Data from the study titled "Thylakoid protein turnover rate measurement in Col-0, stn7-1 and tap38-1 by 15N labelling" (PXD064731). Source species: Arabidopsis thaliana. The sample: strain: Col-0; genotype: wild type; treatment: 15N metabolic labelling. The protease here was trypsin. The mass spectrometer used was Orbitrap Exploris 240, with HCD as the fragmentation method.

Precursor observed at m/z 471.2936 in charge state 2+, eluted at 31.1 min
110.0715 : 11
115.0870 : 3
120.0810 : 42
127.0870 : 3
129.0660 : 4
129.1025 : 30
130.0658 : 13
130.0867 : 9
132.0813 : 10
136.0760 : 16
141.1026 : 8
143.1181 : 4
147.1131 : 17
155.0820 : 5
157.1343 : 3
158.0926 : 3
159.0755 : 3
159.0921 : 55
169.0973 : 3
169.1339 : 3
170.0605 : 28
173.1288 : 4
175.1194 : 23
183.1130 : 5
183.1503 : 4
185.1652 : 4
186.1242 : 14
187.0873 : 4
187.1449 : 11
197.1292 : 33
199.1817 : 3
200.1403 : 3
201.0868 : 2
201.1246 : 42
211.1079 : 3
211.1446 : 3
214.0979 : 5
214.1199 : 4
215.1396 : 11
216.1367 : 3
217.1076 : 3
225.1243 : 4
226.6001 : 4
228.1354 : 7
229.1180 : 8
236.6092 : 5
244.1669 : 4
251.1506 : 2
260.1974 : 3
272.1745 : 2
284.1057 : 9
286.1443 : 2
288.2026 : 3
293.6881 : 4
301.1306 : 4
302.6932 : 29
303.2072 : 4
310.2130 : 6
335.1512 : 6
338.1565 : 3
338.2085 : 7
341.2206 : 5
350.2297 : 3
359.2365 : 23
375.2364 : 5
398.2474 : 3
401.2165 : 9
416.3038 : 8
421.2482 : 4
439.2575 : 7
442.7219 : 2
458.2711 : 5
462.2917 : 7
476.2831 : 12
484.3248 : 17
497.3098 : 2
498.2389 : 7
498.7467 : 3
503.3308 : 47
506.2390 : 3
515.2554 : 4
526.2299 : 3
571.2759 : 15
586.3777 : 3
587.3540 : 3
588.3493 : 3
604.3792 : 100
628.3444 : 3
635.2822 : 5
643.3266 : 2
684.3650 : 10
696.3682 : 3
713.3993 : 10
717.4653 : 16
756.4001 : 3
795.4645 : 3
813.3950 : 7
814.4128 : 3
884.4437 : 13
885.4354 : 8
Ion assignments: 147.1131: y1, 416.3038: y3, 503.3308: y4, 604.3792: y5, 302.6932: y5++, 717.4653: y6, 359.2365: y6++, 225.1243: b2, 338.2085: b3, 439.2575: b4, 129.1025: y1-H2O, 130.0867: y1-NH3, 587.3540: y5-NH3, 293.6881: y5-H2O++, 350.2297: y6-H2O++, 421.2482: b4-H2O, 197.1292: a2, 310.2130: a3, 462.2917: precursor-H2O++, 458.2711: internal TSLR
Proposed sequence: [Gln->pyro-Glu]-QIITSLRK, probable; else [Gln->pyro-Glu]-QLITSLRK, outside chance
The sequence fits with Ile and with Leu.
Share of listed intensity explained: 38% | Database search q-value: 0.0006 | Stretches of unproven order: Q1-I2, L6-R7
Likely co-fragmented peptide: REGYEFMVGPPK [z=3] - 244.1669: y2, 341.2206: y3, 497.3098: y5, 506.2390: b4, 635.2822: b5